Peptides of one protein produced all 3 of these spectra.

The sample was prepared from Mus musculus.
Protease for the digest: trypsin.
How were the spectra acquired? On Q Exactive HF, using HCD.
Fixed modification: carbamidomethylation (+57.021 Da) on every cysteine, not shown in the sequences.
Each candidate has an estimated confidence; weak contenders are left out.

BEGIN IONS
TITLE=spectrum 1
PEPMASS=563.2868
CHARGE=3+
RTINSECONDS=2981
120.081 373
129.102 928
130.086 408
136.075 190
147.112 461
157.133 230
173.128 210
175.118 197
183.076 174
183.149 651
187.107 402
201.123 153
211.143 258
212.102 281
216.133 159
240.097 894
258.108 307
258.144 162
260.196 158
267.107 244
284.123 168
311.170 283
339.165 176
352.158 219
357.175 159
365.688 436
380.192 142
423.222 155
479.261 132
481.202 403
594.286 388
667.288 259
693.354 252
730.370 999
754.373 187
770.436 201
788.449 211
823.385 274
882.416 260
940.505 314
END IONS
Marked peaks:
Imm-F 120.081
y1-H2O 129.102
y1-NH3 130.086
y1 147.112
a2 187.107
y2-H2O 258.144
b3 352.158
internal-HEL 380.192
y3 423.222
internal-VHEL 479.261
b4 481.202
b5 594.286
y5 667.288
b6 693.354
y7 882.416
Potential peptides:
#1 DVHELVLSKEDFEK, probability 0.99

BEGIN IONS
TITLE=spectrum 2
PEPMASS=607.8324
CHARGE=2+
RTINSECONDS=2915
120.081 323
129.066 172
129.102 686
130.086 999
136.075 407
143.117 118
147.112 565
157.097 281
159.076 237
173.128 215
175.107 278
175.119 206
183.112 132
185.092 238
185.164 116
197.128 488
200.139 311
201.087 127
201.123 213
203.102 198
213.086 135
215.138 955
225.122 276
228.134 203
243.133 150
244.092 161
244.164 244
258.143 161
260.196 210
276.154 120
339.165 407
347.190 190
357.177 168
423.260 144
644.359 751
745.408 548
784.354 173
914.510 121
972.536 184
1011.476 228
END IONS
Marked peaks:
y1-H2O 129.102
y1-NH3 130.086
y1 147.112
internal-PS-CO 157.097
internal-SL-CO 173.128
internal-SL-H2O 183.112
internal-PS 185.092
internal-IN-CO 200.139
internal-AE 201.087
internal-SL 201.123
a2 215.138
b2-H2O 225.122
internal-IN 228.134
b2 243.133
y2-H2O 258.143
y2 276.154
b3-H2O 339.165
y3 347.190
b3 357.177
y6 644.359
y7 745.408
y9 972.536
Potential peptides:
#1 EINITPSLAEK, probability 0.99

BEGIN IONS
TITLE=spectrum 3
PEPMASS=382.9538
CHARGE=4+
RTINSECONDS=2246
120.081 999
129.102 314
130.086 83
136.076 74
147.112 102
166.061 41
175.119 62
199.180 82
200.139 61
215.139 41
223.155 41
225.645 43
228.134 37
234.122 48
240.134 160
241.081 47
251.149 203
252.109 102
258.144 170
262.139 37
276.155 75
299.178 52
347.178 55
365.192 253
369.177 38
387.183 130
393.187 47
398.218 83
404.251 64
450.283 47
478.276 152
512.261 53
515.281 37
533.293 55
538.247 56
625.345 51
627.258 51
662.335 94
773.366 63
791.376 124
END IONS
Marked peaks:
Imm-F 120.081
y1-H2O 129.102
y1-NH3 130.086
y1 147.112
internal-NL-CO 200.139
internal-LH-CO 223.155
internal-NL 228.134
internal-LH 251.149
internal-HN 252.109
y2-H2O 258.144
y2 276.155
internal-LHN 365.192
y6-H2O++ 387.183
b3 398.218
y3 404.251
internal-LHNL 478.276
b4 512.261
y4-H2O 515.281
y4 533.293
b5 625.345
y5 662.335
y6-H2O 773.366
y6 791.376
Potential peptides:
#1 FLHNLIEEEKEK, probability 0.99

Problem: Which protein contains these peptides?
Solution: Structural maintenance of chromosomes flexible hinge domain-containing protein 1 (Smchd1, Q6P5D8).